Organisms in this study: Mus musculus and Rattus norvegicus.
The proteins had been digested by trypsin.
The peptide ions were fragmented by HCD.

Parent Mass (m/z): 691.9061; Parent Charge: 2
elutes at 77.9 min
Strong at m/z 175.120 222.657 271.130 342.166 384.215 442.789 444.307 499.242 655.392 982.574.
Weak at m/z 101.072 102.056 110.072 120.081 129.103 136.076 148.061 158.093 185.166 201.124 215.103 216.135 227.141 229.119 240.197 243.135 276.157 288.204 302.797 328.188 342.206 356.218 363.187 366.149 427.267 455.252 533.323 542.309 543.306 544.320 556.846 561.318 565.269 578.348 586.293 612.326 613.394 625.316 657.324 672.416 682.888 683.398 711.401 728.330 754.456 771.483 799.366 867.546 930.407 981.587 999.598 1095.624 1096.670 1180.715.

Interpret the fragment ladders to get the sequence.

Precursor neutral mass is 1381.798 Da (m/z 691.9061, charge state 2+).

y series, reading in from the C-terminus, initial value water plus a proton (19.018):
y1 175.120: +156.102 = R
y2 288.204: +113.084 = L/I
y3 444.307: +156.103 = R
y5 672.416: +228.109 = perhaps D + L/I, or E + V, or M + P (order unknown)
y6 771.483: +99.067 = V
y8 999.598: +228.115 = perhaps D + L/I, or E + V (order unknown)
How far from the last y ion to MH+? 383.21 = a gap, not read here

Here is the b series, read from the N-terminus and starting from a proton (1.007):
b(n) 271.130: +270.123 = a gap, not read here
b(n) 384.215: +113.085 = L/I
b(n) 499.242: +115.027 = D
b(n) 612.326: +113.084 = L/I
b(n) 711.401: +99.075 = V

These steps get as far as {270.123}LDLV{228.109}RLR, leaving the gaps open. Mass does not tell L from I, so L stands for either.

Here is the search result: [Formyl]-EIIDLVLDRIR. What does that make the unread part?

[Formyl]-EI accounts for the 270.123 gap (calc. 270.122).
LD accounts for the 228.109 gap (calc. 228.111).
The whole peptide comes to 1381.793 Da, against 1381.798 measured.

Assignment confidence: 0.90
Fragment annotation: 175.120 y1 | 288.204 y2 | 444.307 y3 | 672.416 y5 | 771.483 y6 | 442.789 y7 2+ | 999.598 y8 | 556.846 y9 2+ | 613.394 y10 2+ | 271.130 b2 | 384.215 b3 | 499.242 b4 | 612.326 b5 | 711.401 b6 | 158.093 y1-NH3 | 542.309 y4-NH3 | 655.392 y5-NH3 | 754.456 y6-NH3 | 867.546 y7-NH3 | 981.587 y8-H2O | 982.574 y8-NH3 | 243.135 a2 | 356.218 a3 | 683.398 precursor-NH3 2+ | 201.124 internal ID-CO | 229.119 internal ID | 328.188 internal DLV | 342.206 internal IID | 102.056 imm. E